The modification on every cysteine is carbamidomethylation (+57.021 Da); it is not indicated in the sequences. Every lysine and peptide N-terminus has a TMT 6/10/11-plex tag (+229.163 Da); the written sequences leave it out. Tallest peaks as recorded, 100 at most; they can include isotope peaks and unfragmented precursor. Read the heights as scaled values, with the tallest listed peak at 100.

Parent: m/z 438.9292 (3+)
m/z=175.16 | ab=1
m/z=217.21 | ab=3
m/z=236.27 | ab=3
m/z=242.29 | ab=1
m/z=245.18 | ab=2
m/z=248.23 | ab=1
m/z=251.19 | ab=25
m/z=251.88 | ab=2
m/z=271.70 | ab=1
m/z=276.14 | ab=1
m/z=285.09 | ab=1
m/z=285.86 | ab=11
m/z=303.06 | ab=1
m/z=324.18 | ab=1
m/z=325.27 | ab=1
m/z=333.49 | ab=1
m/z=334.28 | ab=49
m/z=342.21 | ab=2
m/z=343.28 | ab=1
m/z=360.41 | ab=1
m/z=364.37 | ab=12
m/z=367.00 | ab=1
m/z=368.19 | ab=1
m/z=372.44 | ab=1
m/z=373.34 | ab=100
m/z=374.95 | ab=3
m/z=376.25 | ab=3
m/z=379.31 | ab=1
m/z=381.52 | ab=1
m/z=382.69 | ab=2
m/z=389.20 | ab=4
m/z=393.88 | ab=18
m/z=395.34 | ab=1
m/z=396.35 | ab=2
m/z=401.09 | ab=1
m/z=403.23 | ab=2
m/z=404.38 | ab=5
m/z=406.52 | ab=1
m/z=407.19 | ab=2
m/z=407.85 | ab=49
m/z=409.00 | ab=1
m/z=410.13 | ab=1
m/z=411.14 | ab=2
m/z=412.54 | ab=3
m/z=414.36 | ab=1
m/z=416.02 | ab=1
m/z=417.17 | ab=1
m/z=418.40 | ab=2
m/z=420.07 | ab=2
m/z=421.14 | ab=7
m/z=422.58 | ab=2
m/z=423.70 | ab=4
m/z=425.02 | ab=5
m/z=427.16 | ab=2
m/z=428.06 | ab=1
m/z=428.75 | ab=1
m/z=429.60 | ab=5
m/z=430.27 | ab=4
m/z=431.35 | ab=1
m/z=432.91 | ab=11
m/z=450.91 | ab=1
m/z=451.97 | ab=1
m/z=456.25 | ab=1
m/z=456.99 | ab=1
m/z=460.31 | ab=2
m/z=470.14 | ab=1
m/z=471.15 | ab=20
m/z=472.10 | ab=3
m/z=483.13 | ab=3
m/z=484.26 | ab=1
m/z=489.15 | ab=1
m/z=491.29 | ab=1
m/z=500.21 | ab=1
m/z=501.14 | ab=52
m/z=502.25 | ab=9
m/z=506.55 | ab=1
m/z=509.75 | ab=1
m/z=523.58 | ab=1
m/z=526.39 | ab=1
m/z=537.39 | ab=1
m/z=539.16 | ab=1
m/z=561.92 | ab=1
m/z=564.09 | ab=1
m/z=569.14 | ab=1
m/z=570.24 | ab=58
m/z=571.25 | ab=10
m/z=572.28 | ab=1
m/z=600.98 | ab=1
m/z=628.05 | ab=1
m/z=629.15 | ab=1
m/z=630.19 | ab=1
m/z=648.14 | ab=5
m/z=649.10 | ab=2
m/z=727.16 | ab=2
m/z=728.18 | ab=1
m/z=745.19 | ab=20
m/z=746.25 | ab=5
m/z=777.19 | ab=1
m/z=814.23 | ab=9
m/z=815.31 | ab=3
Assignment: IQVPFPTQR [firm]
Modifications: only the fixed ones
Theoretical neutral mass: 1313.7659 Da
Precursor mass error: -0.1 ppm
Intensity explained: 77%
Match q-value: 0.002
Protein match: E3 ubiquitin-protein ligase AMFR (Amfr, Q9R049)
Position in protein: 498-506
Measured neutral mass: 1313.766 Da
Identified fragments: 251.19 [y4^2], 285.86 [y2-NH3 or b3^2], 334.28 [b4^2], 364.37 [y6-H2O^2 or y6-NH3^2], 373.34 [y6^2], 407.85 [b5^2], 422.58 [y7^2], 432.91 [prec-H2O^3], 471.15 [b2], 472.10 [b2 M+1], 483.13 [y4-H2O], 484.26 [y4-H2O M+1], 501.14 [y4], 502.25 [y4 M+1], 570.24 [b3], 571.25 [b3 M+1], 648.14 [y5], 649.10 [y5 M+1], 745.19 [y6], 746.25 [y6 M+1], 814.23 [b5], 815.31 [b5 M+1]

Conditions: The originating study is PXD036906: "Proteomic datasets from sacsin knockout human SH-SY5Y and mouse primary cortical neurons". This sample is of Mus musculus origin. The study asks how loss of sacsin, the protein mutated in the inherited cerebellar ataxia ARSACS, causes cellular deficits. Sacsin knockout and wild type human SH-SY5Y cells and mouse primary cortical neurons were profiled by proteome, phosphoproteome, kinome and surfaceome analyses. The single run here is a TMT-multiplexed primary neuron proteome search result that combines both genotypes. Digestion was done with trypsin. Fragmentation used: CID. Fragment masses are of low resolution, good to about 0.5 m/z.